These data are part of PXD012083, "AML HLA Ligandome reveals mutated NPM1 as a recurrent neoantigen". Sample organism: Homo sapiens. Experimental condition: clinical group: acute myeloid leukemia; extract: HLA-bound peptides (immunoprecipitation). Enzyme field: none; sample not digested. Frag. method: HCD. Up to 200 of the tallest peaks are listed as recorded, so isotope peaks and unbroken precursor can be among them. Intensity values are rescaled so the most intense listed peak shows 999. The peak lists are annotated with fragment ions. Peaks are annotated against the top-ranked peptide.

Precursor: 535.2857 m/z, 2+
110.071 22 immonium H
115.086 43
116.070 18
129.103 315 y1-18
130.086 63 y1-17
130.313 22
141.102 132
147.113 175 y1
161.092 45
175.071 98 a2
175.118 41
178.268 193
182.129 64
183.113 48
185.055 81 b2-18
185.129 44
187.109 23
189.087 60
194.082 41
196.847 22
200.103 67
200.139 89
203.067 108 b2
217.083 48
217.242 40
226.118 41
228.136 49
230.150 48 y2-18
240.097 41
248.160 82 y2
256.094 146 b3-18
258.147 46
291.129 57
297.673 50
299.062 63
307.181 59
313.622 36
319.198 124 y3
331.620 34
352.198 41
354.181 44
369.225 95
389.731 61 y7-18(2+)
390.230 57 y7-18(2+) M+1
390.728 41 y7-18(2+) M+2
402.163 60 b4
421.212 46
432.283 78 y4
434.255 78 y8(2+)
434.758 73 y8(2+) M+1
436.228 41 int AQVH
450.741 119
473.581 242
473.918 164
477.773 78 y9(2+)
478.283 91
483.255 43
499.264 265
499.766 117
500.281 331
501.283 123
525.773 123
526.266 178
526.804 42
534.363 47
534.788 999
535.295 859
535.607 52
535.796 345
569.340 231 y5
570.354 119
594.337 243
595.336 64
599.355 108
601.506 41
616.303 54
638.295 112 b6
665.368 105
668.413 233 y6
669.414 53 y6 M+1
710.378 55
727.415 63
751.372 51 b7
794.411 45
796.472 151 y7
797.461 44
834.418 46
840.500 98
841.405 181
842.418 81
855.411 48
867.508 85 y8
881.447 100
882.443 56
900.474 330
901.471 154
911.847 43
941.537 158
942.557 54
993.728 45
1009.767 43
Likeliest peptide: DSAQVHIATK
Confidence: 0.99
Chemical formula: C45H76N14O16; Theoretical neutral mass: 1068.5564 Da; Precursor error: +0.4 ppm; Bonds covered: 9 of 9; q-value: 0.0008; Taxon: Homo sapiens